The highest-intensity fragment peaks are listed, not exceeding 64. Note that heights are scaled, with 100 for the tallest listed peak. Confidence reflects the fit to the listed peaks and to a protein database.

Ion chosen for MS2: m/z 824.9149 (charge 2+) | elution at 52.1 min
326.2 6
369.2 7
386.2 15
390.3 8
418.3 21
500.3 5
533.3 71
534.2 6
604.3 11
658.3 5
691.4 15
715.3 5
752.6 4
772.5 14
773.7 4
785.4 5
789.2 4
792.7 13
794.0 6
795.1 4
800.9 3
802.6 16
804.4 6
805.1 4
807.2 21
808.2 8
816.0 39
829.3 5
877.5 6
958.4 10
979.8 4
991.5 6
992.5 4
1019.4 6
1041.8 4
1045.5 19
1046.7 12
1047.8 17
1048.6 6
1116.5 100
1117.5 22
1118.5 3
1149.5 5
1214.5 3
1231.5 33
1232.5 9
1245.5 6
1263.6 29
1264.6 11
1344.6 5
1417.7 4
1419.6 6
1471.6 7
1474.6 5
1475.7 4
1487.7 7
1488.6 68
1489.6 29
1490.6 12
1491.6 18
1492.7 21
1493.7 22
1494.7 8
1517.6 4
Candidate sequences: {"(+304.21)-LDASEGGGGTNPGGR": 0.99}
Modifications: a TMTpro tag on the N-terminus; Elemental formula: C60[13C]7H110N20[15N]2O26; Precursor error: +0.9 ppm; Matched intensity: 58%; Bonds covered: 12 of 14; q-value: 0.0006; Protein match: Protocadherin-7 (PCDH7, O60245); Position in protein: 226-240; Protein's organism: Homo sapiens; Neutral mass: 1647.815 Da
What each peak is:
  386.2 y4
  500.3 y5
  658.3 y7
  715.3 y8
  772.5 y9
  829.3 y10
  958.4 y11
  1045.5 y12
  1116.5 y13
  1231.5 y14
  418.3 b1
  533.3 b2
  604.3 b3
  691.4 b4
  877.5 b6
  991.5 b8
  1149.5 b10
  1263.6 b11
  1417.7 b13
  1474.6 b14
  369.2 y4-17
  1214.5 y14-17
  1245.5 b11-18
  390.3 a1
  816.0 precursor-18^2+
  534.2 b2 M+1
  992.5 b8 M+1
  1117.5 y13 M+1
  1232.5 y14 M+1
  1264.6 b11 M+1
  1475.7 b14 M+1

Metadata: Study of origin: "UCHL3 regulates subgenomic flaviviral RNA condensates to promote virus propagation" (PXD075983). Species: Homo sapiens. Recorded for this sample: strain: HEK293; material: streptavidin pulldown of cell lysate; extract: biotinylated proteins (BASU proximity labelling, streptavidin enrichment); mixed conditions: ZIKV sfRNA-BoxB or control RNA motif, Zika virus or mock infection. Proteins were proteolysed with trypsin. Acquired on Q Exactive HF with CID. The fragment scans are low resolution (about ±0.5 m/z).